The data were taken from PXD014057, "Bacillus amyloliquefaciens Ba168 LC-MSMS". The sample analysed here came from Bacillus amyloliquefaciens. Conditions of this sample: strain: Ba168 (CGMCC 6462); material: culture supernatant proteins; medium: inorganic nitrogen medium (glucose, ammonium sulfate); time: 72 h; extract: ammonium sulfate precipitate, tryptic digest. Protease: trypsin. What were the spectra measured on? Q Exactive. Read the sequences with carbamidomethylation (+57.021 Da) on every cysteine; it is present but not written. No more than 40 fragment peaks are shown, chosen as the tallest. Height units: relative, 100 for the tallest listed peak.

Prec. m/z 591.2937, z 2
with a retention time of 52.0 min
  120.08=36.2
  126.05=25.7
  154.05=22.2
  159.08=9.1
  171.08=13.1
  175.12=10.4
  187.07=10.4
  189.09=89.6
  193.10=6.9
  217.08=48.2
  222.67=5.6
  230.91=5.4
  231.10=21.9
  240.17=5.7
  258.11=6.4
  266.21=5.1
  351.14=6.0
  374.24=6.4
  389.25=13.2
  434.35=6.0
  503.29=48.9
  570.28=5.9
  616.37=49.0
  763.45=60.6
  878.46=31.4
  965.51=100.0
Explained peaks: 175.12 = y_1 +R, 389.25 = y_3 +TL, 503.29 = y_4 +N, 616.37 = y_5 +I, 763.45 = y_6 +F, 878.46 = y_7 +D, 965.51 = y_8 +S, 217.08 = b_2 +SE, 189.09 = a_2, 120.08 = immonium F
Peptide candidates:
* SESDFINTLR	0.99
Calculated mass: 1180.5724 Da
Mass error: +0.4 ppm
Bond coverage: 7 of 9
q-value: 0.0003
Precursor neutral mass: 1180.573 Da